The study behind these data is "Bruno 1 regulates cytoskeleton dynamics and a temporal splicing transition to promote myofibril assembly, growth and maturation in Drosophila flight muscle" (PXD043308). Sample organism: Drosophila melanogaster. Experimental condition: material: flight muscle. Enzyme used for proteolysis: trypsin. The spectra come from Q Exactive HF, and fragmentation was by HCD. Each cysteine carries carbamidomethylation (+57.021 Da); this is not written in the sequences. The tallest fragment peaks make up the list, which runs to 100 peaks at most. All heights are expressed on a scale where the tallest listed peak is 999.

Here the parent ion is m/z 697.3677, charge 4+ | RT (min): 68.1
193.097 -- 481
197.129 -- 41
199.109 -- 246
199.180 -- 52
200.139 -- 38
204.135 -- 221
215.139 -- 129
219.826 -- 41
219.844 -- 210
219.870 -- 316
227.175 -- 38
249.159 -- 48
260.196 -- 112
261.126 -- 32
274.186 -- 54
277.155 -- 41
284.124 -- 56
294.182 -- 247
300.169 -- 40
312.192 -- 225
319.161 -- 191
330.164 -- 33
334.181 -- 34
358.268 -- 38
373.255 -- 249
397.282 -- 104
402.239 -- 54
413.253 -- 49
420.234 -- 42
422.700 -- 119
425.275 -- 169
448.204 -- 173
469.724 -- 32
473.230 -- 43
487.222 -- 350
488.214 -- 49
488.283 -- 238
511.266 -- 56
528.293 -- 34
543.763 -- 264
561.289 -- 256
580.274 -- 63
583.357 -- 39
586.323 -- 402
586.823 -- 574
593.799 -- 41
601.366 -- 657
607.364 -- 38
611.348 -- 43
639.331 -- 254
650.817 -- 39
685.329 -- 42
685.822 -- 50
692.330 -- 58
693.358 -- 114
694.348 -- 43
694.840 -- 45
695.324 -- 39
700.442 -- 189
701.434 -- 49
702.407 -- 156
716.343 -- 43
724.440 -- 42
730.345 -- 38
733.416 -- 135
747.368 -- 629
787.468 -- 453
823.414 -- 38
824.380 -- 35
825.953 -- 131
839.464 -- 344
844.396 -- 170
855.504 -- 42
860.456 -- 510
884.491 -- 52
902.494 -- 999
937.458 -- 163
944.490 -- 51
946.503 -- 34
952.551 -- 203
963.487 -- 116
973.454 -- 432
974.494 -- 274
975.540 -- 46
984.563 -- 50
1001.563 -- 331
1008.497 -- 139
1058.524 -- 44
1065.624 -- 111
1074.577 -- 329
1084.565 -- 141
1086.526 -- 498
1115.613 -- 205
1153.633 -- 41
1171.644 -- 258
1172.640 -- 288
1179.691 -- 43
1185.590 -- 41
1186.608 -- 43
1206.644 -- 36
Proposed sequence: IM(ox)IHQPSGGAQGQATDILIHAEEIIK, confident, 99%
Elemental formula: C121H200N34O39S; Precursor error: -0.6 ppm; Bond coverage: 14 of 25; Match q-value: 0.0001; Order not shown by the fragments: I1-M2, I3-H4, P6-S7, G12-Q13, A14-T15, D16-I17, A21-I24, I25-K26
Fragment ions: 260.196 y2, 702.407 y6, 839.464 y7, 420.234 y7²⁺, 952.551 y8, 1065.624 y9, 733.416 y13²⁺, 825.953 y15²⁺, 1074.577 y21²⁺, 261.126 b2, 511.266 b4, 639.331 b5, 823.414 b7, 937.458 b9, 1008.497 b10, 747.368 b15²⁺, 974.494 b19²⁺, 197.129 b2-CH4SO, 944.490 b10-CH4SO